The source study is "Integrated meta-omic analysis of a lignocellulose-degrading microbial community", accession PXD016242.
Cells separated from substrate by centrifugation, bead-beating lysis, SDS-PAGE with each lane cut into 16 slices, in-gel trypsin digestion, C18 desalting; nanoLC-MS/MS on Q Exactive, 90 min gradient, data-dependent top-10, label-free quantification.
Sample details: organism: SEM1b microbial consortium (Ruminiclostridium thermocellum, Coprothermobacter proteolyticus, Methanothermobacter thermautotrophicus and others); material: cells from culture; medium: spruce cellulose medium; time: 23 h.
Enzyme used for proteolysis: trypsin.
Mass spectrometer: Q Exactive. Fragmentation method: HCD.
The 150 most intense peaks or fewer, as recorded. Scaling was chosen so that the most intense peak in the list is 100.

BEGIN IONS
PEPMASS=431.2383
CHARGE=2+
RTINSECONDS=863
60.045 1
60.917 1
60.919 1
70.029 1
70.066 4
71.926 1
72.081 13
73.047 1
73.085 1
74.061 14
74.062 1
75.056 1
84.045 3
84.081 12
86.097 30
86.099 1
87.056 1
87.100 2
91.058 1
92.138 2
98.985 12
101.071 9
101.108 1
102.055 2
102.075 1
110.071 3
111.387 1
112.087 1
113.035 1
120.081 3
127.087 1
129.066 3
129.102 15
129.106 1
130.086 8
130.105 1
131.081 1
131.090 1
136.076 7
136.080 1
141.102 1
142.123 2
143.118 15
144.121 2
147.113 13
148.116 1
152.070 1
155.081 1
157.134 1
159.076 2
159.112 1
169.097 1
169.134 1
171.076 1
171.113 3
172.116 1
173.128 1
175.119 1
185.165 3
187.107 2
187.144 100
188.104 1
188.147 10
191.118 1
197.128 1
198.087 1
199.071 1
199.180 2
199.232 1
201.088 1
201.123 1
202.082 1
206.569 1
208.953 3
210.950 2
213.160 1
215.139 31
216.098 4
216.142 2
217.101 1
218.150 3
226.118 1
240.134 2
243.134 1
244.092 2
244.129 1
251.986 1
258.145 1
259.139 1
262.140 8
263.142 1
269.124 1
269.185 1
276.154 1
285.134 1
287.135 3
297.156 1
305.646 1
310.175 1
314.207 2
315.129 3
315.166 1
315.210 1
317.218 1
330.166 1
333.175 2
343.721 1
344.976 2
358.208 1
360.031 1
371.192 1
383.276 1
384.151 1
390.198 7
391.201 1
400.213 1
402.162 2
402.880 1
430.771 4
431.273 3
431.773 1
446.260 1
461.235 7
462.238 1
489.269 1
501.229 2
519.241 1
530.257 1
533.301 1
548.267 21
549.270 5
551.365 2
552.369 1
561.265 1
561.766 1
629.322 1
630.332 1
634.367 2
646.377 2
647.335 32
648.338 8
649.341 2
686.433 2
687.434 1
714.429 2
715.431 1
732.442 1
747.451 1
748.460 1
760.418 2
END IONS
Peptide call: TLVSAGADK - 0.99
PTMs: none
Molecular formula: C36H64N10O14
Theoretical neutral mass: 860.4603 Da
Error: +2.0 ppm
Cleavages seen: 8 of 8
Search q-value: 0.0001
Protein: Phenylacetate-coenzyme A ligase (Cthe_0615, A3DD21)
Peak assignments: y1 (147.113) | y2 (262.140) | y3 (333.175) | y4 (390.198) | y5 (461.235) | y6 (548.267) | y7 (647.335) | y8 (760.418) | b2 (215.139) | b3 (314.207) | y1-H2O (129.102) | y1-NH3 (130.086) | y2-H2O (244.129) | y3-H2O (315.166) | y6-H2O (530.257) | y7-H2O (629.322) | b2-H2O (197.128) | a1 (74.061) | a2 (187.144) | int(AG-CO) (101.071) | int(AG) (129.066) | int(SA-CO) (131.081) | int(SA) (159.076) | int(VS-CO) (159.112) | int(VS-H2O) (169.097) | int(LV-CO) (185.165) | int(VS) (187.107) | int(SAG-H2O) (198.087) | int(LV) (213.160) | int(SAG) (216.098) | int(VSA-H2O) (240.134) | int(GAD) (244.092) | int(VSA) (258.145) | int(SAGA) (287.135) | int(AGAD) (315.129) | immonium S (60.045) | immonium V (72.081) | immonium K-NH3 (84.081) | immonium L/I (86.097) | immonium K (101.108) | immonium V isotope (73.085) | immonium L/I isotope (87.100) | int(AG-CO) isotope (102.075) | y1-H2O isotope (130.105) | y1-NH3 isotope (131.090) | y1 isotope (148.116) | a2 isotope (188.147) | b2 isotope (216.142) | int(SAG) isotope (217.101) | y2 isotope (263.142) | b3 isotope (315.210) | y4 isotope (391.201) | y5 isotope (462.238) | y6 isotope (549.270) | y7 isotope (648.338) | y7 2nd isotope (649.341)
Probable second peptide in the scan: IIRPAYK (2+), giving y2 (310.175) | b3 (383.276) | b5 (551.365) | y5 (634.367) | b6 (714.429) | y6 (747.451)